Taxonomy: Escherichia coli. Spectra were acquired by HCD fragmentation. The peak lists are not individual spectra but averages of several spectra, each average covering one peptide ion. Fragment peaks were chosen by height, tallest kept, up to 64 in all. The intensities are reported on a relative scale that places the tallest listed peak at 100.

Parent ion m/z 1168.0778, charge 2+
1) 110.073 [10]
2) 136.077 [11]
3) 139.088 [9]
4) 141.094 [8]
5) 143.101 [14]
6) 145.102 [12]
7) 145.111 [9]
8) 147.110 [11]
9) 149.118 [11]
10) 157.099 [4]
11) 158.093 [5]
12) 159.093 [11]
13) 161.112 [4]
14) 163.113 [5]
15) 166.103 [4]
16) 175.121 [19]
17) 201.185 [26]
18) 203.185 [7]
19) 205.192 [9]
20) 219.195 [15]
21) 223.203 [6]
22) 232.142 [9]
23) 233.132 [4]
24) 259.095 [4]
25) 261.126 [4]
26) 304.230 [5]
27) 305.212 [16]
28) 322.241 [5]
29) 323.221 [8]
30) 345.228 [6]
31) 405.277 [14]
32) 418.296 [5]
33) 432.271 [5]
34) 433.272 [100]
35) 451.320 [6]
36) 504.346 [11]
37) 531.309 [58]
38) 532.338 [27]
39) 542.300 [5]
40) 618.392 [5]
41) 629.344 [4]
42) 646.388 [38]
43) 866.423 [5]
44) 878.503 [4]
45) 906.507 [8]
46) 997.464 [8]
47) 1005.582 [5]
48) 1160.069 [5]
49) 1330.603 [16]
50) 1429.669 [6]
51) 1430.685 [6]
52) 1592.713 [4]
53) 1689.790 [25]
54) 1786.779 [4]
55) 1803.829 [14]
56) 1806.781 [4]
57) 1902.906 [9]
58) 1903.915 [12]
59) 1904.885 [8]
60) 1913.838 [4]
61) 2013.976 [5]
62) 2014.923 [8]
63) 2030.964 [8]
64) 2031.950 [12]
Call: (itraq8)-QVNPYVGFEMGYDWLGR
Assignment confidence: very high, 99%
Monoisotopic mass: 2334.1410 Da; Bond coverage: 11 of 16; Residues whose order the peaks leave open: P4-Y5, G7-E9, G11-D13
Peak assignments: 433.272 b1, 531.309 y4, 646.388 b3, 175.121 y1, 1330.603 y11, 305.212 cleaved tag, 1803.829 y15, 405.277 a1, 1903.915 y16 13C, 504.346 a2, 136.077 Imm-Y, 159.093 Imm-W, 1902.906 y16, 232.142 y2, 906.507 b5, 997.464 y8, 1430.685 y12 13C, 1429.669 y12, 345.228 y3, 1005.582 b6, 618.392 a3, 866.423 y7, 158.093 y1-NH3, 157.099 int VG, 878.503 a5, 261.126 int PY, 233.132 int PY-CO